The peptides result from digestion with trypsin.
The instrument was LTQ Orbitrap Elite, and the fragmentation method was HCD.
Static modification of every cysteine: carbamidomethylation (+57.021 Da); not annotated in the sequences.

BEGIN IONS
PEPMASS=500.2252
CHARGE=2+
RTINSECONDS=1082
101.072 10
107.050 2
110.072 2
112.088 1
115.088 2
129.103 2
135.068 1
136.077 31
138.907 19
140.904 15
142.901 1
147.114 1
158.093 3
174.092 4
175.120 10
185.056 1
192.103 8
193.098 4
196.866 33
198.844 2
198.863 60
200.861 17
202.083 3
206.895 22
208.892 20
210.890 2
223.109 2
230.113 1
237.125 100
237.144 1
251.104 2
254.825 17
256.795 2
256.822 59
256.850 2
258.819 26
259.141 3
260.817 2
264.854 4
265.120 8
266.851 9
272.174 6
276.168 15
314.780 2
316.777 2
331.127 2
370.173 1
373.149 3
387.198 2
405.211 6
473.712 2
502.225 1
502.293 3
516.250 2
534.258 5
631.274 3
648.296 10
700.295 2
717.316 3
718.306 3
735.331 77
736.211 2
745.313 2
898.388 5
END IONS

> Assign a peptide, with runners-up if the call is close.
TYSNEETR
Conf.: 0.99

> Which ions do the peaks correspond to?
imm. R-NH3 at 112.088, imm. Y at 136.077, y1-NH3 at 158.093, y1 at 175.120, int(SN) at 202.083, int(YS-CO) at 223.109, a2 at 237.125, int(YS) at 251.104, y2-NH3 at 259.141, b2 at 265.120, y2 at 276.168, int(SNE) at 331.127, y3-H2O at 387.198, y3 at 405.211, y4-H2O at 516.250, y4 at 534.258, y5-NH3 at 631.274, y5 at 648.296, y6-H2O at 717.316, y6-NH3 at 718.306, y6 at 735.331, y7 at 898.388

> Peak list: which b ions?
b2.